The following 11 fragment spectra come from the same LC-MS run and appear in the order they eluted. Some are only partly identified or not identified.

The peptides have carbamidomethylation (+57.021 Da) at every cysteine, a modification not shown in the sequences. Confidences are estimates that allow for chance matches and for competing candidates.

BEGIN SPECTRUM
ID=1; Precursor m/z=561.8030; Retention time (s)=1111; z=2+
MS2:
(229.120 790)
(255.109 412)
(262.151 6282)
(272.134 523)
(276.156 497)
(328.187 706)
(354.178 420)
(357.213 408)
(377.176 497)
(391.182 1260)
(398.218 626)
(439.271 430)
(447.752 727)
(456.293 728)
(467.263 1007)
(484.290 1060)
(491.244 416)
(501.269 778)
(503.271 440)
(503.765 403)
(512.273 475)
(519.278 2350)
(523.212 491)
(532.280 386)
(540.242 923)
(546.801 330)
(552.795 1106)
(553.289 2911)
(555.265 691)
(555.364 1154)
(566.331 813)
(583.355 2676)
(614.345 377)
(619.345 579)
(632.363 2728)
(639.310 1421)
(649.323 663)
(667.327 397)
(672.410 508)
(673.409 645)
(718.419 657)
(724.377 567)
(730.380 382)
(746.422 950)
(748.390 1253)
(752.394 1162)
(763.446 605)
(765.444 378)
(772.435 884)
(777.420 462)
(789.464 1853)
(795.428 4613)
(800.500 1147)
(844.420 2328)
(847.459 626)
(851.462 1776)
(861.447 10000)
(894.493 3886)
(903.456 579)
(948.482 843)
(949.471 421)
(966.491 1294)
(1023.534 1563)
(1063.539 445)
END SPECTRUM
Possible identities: {"RDVIVYDSR": "high, 99%"}
PTMs: none
Molecular formula: C48H79N15O16
Bonds covered: 8 of 8
Assigned peaks: 861.447 is b7 | 262.151 is y2 | 553.289 is parent-NH3++ | 583.355 is b5 | 844.420 is b7-NH3 | 851.462 is y7 | 639.310 is y5 | 966.491 is y8 | 752.394 is y6 | 555.364 is a5 | 552.795 is parent-H2O++ | 484.290 is b4 | 467.263 is b4-NH3 | 746.422 is b6 | 540.242 is y4 | 948.482 is b8 | 566.331 is b5-NH3 | 456.293 is a4 | 328.187 is internal-DVI | 272.134 is b2 | 377.176 is y3 | 523.212 is y4-NH3 | 949.471 is y8-NH3 | 354.178 is b3-NH3 | 255.109 is b2-NH3

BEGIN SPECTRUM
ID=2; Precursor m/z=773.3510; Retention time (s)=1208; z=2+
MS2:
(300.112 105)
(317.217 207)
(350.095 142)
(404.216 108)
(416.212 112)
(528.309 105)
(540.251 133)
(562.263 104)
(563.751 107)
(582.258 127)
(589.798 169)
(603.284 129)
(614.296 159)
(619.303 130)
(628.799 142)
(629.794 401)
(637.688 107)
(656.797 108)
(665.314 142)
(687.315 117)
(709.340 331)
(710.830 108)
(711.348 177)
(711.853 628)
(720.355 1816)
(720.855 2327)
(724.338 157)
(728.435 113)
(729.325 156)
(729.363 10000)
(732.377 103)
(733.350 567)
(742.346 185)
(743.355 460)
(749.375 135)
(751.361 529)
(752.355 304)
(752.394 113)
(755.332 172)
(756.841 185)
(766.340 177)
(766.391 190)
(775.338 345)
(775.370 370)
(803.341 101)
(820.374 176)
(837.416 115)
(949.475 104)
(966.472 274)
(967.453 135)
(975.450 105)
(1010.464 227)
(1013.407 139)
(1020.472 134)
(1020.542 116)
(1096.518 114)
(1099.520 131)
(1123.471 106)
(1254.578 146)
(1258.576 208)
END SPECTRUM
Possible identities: none found

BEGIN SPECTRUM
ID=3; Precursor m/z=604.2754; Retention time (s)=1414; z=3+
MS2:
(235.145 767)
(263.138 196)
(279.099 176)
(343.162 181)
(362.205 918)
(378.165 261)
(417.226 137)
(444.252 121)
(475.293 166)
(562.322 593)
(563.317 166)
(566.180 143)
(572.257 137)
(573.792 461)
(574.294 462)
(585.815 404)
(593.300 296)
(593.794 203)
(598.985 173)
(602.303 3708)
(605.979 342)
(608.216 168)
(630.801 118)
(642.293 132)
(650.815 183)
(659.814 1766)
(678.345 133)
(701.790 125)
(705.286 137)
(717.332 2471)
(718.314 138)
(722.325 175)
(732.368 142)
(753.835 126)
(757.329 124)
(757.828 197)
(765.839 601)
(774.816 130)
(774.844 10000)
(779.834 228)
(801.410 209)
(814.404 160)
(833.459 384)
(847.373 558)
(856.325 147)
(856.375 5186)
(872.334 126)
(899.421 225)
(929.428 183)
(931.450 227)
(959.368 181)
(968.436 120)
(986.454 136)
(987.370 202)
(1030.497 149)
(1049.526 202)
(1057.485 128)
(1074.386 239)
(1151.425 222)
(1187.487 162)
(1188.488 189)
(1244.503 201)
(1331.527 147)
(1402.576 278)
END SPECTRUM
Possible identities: no confident match

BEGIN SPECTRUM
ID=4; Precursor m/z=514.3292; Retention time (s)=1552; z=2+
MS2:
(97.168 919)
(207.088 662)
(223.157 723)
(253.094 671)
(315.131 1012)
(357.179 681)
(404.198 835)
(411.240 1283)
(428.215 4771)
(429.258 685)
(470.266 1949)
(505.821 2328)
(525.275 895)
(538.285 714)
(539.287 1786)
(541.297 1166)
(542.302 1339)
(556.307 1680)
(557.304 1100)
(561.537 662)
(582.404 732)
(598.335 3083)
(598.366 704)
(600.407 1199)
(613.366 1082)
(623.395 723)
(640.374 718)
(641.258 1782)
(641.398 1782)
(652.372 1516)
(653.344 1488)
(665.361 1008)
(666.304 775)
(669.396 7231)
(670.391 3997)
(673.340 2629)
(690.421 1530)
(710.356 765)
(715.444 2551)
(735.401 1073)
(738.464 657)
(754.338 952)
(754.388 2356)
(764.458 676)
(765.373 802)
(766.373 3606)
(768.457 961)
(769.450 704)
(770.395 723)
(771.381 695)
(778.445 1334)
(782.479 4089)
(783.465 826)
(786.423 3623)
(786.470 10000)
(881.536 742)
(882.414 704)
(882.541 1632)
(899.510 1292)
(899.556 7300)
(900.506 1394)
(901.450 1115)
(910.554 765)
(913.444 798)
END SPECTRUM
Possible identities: {"KLADQIIVK": "high, 98%"}
PTMs: none
Molecular formula: C47H86N12O13
Bonds covered: 8 of 8
Assigned peaks: 786.470 is y7 | 899.556 is y8 | 669.396 is b6 | 428.215 is internal-LADQ | 782.479 is b7 | 715.444 is y6 | 505.821 is parent-NH3++ | 539.287 is b5-NH3 | 641.398 is a6 | 556.307 is b5 | 882.541 is y8-NH3 | 652.372 is b6-NH3 | 600.407 is y5 | 315.131 is internal-ADQ | 768.457 is y7-H2O | 881.536 is b8 | 769.450 is y7-NH3 | 357.179 is internal-DQI | 764.458 is b7-H2O

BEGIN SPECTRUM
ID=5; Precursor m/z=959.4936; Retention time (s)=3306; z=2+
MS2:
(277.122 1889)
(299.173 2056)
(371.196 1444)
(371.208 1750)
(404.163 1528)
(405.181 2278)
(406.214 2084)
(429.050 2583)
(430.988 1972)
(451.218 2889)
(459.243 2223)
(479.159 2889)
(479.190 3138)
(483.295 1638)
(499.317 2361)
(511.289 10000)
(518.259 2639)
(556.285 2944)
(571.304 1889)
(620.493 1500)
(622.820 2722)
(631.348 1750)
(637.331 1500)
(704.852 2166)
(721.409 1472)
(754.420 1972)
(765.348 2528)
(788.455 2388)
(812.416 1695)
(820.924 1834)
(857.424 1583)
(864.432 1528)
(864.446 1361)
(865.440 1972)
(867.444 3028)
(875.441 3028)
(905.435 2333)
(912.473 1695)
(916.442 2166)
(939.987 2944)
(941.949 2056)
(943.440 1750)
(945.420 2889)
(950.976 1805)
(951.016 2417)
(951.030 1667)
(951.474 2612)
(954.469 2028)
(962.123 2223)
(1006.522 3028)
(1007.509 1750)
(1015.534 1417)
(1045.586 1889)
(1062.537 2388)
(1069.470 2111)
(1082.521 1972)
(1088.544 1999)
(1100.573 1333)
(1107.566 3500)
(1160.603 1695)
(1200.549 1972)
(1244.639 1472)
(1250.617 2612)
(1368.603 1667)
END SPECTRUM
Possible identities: no confident match

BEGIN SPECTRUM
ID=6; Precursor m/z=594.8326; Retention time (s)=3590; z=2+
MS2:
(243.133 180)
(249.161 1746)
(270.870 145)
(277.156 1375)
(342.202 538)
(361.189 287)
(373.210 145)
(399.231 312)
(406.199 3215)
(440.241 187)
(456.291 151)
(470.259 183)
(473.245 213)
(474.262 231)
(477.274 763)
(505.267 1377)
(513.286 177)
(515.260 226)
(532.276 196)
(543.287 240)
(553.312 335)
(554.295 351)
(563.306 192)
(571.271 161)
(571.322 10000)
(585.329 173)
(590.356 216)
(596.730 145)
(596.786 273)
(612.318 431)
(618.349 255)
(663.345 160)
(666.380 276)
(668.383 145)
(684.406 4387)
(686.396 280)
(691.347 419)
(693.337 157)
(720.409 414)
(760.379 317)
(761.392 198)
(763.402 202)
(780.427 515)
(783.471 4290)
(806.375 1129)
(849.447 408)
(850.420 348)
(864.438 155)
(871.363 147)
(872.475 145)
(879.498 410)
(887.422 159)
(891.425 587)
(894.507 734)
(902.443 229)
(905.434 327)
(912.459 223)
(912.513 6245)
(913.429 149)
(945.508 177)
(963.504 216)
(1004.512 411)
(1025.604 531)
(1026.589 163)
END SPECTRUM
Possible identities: {"YLELIPVGER": "very low, 30%"}
Assigned peaks: 912.513 is y8 | 783.471 is y7 | 406.199 is b3 | 249.161 is a2 | 277.156 is b2 | 894.507 is y8-H2O | 1025.604 is y9 | 361.189 is y3
Probably mixed in: RELYEDVVNYLDKK/3 at m/z 595.31, with 666.380 is y5 | 691.347 is b5 | 780.427 is y6 | 806.375 is b6 | 879.498 is y7 | 905.434 is b7 | 1004.512 is b8

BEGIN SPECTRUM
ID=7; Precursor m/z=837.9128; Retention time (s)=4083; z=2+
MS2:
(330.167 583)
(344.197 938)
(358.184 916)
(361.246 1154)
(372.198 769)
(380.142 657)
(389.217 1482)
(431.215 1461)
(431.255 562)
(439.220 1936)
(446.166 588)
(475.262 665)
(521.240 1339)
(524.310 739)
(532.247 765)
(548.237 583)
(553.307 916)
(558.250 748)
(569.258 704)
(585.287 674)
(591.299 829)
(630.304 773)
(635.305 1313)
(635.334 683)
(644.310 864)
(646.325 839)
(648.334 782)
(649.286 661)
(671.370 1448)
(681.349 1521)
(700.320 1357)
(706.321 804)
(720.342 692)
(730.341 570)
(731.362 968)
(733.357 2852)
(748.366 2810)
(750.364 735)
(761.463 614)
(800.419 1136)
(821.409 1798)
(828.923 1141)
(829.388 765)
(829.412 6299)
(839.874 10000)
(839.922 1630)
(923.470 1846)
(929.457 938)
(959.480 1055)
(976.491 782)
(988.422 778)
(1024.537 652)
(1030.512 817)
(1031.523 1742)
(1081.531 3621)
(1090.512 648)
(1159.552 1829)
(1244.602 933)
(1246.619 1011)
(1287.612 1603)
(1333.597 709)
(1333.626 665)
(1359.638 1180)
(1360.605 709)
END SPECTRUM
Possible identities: {"TTIDYGTIEEIYEK": "high, 98%"}
PTMs: none
Molecular formula: C75H115N15O28
Bonds covered: 7 of 13
Assigned peaks: 1081.531 is y9 | 439.220 is y3 | 923.470 is y7 | 681.349 is y5 | 431.215 is b4 | 1359.638 is y11 | 1244.602 is y10 | 829.388 is parent-NH3++ | 1024.537 is y8

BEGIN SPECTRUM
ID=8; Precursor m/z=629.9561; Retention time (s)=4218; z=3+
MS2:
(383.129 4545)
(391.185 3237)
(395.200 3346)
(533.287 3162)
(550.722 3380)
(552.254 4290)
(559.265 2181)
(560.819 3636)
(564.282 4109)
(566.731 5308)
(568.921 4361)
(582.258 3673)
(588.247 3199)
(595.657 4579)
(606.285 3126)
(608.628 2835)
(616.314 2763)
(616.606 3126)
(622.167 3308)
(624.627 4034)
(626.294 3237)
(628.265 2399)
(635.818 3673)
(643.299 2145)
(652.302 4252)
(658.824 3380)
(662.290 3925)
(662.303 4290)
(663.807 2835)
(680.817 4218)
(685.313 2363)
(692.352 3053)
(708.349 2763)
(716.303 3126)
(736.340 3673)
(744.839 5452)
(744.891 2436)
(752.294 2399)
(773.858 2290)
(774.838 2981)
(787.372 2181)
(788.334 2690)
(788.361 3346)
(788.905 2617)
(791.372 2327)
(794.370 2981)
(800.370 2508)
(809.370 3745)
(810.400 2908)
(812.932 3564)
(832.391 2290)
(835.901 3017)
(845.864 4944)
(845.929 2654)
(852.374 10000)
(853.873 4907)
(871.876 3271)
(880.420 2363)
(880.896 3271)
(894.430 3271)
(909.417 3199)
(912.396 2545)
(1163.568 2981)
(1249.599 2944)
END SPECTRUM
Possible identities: unidentified

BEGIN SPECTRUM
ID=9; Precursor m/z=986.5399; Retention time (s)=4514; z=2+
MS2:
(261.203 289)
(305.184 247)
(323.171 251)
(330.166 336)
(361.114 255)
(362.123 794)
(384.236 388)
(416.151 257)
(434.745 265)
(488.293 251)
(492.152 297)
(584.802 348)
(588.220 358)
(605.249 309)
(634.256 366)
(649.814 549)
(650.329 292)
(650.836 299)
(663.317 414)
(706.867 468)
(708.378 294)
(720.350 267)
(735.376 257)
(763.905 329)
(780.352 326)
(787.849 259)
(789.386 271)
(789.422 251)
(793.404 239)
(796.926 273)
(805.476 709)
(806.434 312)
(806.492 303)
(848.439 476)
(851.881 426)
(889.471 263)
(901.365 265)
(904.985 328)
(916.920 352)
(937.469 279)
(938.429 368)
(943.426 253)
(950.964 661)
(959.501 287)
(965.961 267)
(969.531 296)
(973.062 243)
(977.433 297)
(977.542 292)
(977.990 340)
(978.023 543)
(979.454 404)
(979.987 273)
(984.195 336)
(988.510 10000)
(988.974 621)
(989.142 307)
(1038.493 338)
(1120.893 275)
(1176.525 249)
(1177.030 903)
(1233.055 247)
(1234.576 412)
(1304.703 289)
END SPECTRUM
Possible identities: no confident match

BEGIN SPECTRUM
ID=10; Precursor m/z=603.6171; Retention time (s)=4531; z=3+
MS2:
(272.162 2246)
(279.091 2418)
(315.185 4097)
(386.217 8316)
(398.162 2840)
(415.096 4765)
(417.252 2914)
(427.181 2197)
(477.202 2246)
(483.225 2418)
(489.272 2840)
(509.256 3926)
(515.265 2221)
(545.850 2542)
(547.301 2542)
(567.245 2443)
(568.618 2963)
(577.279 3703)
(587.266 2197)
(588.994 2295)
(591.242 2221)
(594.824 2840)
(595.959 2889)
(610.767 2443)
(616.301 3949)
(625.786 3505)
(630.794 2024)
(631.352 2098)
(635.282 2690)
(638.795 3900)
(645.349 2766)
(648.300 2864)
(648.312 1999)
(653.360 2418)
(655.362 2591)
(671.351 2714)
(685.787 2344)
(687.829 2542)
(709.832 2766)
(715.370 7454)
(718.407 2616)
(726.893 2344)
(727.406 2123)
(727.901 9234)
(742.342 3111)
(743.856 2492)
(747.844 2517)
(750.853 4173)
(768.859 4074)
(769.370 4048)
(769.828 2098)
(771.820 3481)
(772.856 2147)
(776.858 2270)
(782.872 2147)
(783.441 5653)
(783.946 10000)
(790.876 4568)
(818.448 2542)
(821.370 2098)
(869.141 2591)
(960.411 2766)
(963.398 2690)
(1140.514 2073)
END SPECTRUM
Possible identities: no confident match

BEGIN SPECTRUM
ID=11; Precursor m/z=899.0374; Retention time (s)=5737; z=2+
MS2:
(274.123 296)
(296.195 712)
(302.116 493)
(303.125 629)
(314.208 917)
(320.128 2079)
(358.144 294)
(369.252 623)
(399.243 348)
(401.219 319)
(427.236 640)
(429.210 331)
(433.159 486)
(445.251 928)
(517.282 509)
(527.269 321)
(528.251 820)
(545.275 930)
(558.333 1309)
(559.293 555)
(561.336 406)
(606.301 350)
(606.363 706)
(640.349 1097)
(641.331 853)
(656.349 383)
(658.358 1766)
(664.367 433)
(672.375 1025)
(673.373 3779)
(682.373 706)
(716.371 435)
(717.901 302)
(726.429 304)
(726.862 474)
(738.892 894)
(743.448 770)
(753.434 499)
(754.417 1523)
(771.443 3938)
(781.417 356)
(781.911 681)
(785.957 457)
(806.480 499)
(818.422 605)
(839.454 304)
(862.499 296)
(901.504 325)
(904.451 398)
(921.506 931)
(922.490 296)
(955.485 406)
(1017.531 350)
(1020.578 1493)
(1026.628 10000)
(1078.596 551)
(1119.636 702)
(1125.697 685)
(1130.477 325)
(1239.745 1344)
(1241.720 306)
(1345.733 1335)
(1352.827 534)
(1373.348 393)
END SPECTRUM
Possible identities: {"LSMILNKILPEIREK": "low, 50%"}
Assigned peaks: 1026.628 is b9 | 771.443 is y6 | 754.417 is y6-NH3 | 1239.745 is y10 | 558.333 is b5 | 672.375 is b6 | 445.251 is b4 | 1125.697 is y9 | 427.236 is b4-H2O | 1352.827 is y11 | 753.434 is y6-H2O

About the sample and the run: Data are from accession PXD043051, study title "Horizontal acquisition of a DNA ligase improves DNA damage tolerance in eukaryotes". The analysed material came from Adineta vaga. The sample was digested using trypsin. Instrument of acquisition: timsTOF Pro.